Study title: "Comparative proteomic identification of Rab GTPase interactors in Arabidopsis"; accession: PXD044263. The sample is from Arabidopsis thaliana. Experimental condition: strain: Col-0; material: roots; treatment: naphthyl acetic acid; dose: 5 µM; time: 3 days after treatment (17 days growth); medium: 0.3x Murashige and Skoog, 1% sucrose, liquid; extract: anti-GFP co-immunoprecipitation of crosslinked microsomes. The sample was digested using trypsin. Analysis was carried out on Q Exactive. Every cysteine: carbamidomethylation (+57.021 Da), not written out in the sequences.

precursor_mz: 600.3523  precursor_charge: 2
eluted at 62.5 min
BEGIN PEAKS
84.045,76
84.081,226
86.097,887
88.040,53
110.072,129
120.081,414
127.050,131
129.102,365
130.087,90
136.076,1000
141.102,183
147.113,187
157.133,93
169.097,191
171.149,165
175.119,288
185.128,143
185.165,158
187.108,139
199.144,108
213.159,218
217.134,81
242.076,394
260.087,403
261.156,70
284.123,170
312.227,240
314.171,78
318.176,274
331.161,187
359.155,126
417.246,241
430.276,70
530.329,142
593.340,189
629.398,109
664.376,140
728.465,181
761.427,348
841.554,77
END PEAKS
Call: GSDVIVVLVGNK
Reliability: confident, 99%
Modified residues: none; Elemental formula: C53H94N14O17; Explained intensity: 50%; Source protein: Ras-related protein RABH1b (RABH1B, O80501); Taxon: Arabidopsis thaliana; Observed mass: 1198.690 Da
Peak identities: imm K-NH3 at 84.08; imm L/I at 86.10; imm D at 88.04; b_2-H2O at 127.05; y_1-H2O at 129.10; y_1-NH3 at 130.09; y_1 at 147.11; b_3-H2O at 242.08; b_3 at 260.09; y_2 at 261.16; int(VIV) at 312.23; y_3 at 318.18; a_4 at 331.16; b_4 at 359.16; y_4 at 417.25; y_5 at 530.33; y_6 at 629.40; y_7 at 728.47; y_8 at 841.55
Probable second peptide in the scan: LAEMPADSGYPAYLAAR, 3+, precursor 599.29. Ions: y_1 at 175.12; b_2 at 185.13; b_3 at 314.17; y_4 at 430.28; y_5 at 593.34; y_6 at 664.38; y_7 at 761.43